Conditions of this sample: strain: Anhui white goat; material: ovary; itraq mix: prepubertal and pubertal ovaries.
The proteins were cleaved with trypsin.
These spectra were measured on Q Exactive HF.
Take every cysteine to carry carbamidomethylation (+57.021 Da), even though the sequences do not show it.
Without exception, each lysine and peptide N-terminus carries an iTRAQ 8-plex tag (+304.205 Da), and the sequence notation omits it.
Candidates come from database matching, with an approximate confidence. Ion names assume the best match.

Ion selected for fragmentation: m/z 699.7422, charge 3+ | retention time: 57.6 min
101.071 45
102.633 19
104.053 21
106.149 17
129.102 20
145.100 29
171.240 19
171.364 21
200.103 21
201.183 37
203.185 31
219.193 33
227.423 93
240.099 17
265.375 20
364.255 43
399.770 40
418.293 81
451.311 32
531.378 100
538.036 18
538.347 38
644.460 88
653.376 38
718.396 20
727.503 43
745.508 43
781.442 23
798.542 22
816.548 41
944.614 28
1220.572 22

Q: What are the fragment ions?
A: 451.31 y1; 538.35 y2; 653.38 y3; 781.44 y4; 418.29 b1; 531.38 b2; 644.46 b3; 745.51 b4; 816.55 b5; 944.61 b6; 727.50 b4-H2O; 798.54 b5-H2O; 200.10 int. AQ; 101.07 immonium Q; 104.05 immonium M

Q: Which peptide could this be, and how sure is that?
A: LLLTAQQMLQDSK (99%)

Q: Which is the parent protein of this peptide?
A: Serine/threonine-protein kinase N1 (PKN1, A0A452DZ56), residues 169 to 181 (other genes whose proteins hold it: 5).

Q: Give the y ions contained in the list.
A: y1, y2, y3 and y4.

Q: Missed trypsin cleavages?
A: No, none.